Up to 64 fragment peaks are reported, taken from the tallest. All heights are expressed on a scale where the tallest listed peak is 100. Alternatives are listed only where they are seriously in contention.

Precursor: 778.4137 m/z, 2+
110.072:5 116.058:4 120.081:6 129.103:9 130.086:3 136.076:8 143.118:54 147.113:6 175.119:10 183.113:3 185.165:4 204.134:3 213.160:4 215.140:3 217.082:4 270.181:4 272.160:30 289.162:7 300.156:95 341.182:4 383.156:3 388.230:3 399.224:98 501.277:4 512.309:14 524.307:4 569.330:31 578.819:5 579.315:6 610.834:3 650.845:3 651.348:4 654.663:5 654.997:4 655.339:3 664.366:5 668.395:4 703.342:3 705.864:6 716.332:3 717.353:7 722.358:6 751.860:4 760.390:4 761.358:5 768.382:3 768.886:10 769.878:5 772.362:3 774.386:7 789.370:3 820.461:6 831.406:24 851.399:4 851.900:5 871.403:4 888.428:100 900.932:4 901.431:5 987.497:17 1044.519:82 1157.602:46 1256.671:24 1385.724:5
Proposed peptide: (+57.02)-IEVIGVGGGGSNAVNR, probability 0.85
Calculated mass: 1554.8114 Da
Error: +0.9 ppm
Explained intensity: 78%
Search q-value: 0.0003
Precursor neutral mass: 1554.813 Da
Order not shown by the fragments: G9-A13
Interpreted peaks:
- y_10+, 888.43
- b_3+, 399.22
- b_2+, 300.16
- y_12+, 1044.52
- a_1+, 143.12
- y_13+, 1157.60
- b_5+, 569.33
- a_2+, 272.16
- y_9+, 831.41
- y_14+, 1256.67
- y_11+, 987.50
- b_4+, 512.31
- y_1+, 175.12
- y_8+, 774.39
- y_2+, 289.16
- y_15+, 1385.72
- int. VI-CO, 185.17
- int. VI, 213.16
- int. VIG, 270.18
- b_6+, 668.40
- y_10-NH3+, 871.40
- y_3+, 388.23

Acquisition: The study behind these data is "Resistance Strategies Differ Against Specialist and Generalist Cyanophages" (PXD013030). Recorded for this sample: organism: Synechococcus; treatment: cyanophage infection. The enzyme used for digestion was trypsin. The spectra come from Q Exactive, and fragmentation was by HCD.